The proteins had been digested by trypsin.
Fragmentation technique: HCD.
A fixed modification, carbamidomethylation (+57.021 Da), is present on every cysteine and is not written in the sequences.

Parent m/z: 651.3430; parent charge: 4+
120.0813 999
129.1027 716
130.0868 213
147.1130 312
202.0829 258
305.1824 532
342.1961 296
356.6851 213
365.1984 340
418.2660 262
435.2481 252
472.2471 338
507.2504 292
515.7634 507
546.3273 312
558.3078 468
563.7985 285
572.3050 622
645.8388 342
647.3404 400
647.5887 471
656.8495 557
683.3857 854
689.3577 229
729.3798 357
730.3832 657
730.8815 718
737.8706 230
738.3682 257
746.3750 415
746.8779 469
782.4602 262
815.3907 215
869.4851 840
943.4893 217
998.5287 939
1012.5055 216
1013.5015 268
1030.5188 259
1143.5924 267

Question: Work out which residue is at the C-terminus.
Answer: Lysine (K)

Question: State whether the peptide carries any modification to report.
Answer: No reportable modification.

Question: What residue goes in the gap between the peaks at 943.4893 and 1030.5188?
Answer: A difference of 87.0295 is observed; it matches serine (S), residue mass 87.0320.

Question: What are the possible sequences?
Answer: KTDRLDVDSLFSNIESVHQISAK
Chance of being right: 0.99

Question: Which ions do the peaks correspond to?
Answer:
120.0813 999 immonium F
129.1027 716 y1-18
130.0868 213 y1-17
147.1130 312 y1
202.0829 258 int. SN
305.1824 532 y3
342.1961 296 y6^2+
356.6851 213 b6-17^2+
365.1984 340 b6^2+
418.2660 262 y4
435.2481 252 y8^2+
472.2471 338 b8^2+
507.2504 292 b9-17^2+
515.7634 507 b9^2+
546.3273 312 y5
558.3078 468 none
563.7985 285 none
572.3050 622 b10^2+
645.8388 342 b11^2+
647.3404 400 none
647.5887 471 none
656.8495 557 y12^2+
683.3857 854 y6
689.3577 229 b12^2+
729.3798 357 none
730.3832 657 y13^2+
730.8815 718 y13^2+ isotope
737.8706 230 b13-17^2+
738.3682 257 b13-17^2+ isotope
746.3750 415 b13^2+
746.8779 469 b13^2+ isotope
782.4602 262 y7
815.3907 215 none
869.4851 840 y8
943.4893 217 b8
998.5287 939 y9
1012.5055 216 b9-18
1013.5015 268 b9-17
1030.5188 259 b9
1143.5924 267 b10